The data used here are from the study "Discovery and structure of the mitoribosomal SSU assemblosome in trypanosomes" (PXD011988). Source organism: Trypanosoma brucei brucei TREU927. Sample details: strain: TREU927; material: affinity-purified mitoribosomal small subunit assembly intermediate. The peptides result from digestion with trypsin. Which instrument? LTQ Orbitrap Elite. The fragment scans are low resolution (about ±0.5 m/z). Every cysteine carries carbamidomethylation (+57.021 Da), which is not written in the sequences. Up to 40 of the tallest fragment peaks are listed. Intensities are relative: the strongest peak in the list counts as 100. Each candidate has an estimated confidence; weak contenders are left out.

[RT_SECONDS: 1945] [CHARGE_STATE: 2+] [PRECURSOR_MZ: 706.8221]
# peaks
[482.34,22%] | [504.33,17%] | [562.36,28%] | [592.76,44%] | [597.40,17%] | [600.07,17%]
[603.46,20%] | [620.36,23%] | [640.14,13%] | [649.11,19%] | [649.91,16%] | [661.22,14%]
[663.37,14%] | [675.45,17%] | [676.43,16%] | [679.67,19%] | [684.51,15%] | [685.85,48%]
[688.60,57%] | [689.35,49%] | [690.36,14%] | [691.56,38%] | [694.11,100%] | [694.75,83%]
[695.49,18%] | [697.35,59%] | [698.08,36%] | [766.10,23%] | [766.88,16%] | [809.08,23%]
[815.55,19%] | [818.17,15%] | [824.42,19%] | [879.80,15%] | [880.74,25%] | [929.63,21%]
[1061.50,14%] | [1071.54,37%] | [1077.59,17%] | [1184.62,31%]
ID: VELSCYVEEER 99%
Formula: C59H93N15O23S
Intensity explained: 21%
Cleavages seen: 5 of 10
Taxon: Trypanosoma brucei
Observed mass: 1411.630 Da
Order not shown by the fragments: V1-E2, S4-C5, E8-R11
Marked peaks:
562.36 → y4
661.22 → y5
824.42 → y6
1071.54 → y8
1184.62 → y9
592.76 → y9++
697.35 → prec-H2O++